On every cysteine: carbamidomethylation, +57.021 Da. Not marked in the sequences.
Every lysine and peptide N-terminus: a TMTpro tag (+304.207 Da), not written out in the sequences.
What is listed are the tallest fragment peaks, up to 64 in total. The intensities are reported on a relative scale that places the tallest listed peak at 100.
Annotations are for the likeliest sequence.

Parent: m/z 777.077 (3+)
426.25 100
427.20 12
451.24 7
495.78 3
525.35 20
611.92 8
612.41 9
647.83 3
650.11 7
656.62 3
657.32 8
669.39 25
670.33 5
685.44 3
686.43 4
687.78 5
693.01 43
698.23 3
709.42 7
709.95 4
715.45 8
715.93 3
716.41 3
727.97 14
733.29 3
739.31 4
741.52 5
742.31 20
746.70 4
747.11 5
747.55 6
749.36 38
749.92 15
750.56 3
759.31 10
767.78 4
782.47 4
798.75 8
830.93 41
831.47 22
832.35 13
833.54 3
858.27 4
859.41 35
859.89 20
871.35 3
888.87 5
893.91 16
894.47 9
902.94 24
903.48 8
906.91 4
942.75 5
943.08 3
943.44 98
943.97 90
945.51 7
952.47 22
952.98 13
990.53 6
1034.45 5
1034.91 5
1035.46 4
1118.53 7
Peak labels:
y_4	426.25
b_15-H2O²⁺	943.44
b_10²⁺	693.01
b_12²⁺	830.93
b_11²⁺	749.36
b_13²⁺	859.41
y_7	669.39
b_14²⁺	902.94
b_15²⁺	952.47
y_5	525.35
b_14-H2O²⁺	893.91
y_4 M+1	427.20
y_6	612.41
b_9²⁺	657.32
y_9	945.51
b_7	990.53
Assignment: TSVLDAVCYALYGSVPGPR [90%]
Modifications: only the fixed ones; Formula: C98[13C]7H166N24[15N]2O31S; Theoretical neutral mass: 2328.2109 Da; Explained intensity: 56%; Backbone bonds with an ion: 8 of 18; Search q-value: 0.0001; Protein: Nuclease SbcCD subunit C (KY5_0430c, A0A291Q1S1); Protein's organism: Streptomyces formicae; Neutral mass: 2328.209 Da; Order taken from the database: T1-V7, C8-Y9, P16-R19

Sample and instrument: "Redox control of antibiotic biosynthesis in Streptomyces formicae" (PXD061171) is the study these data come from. The sample was taken from Streptomyces formicae. The sample: material: whole-cell biomass; medium: SFM agar; time: 5 days growth. The peptides result from digestion with trypsin. Fragment spectra were generated by CID and measured on Orbitrap Eclipse. Expect fragment mass errors of up to 0.5 m/z.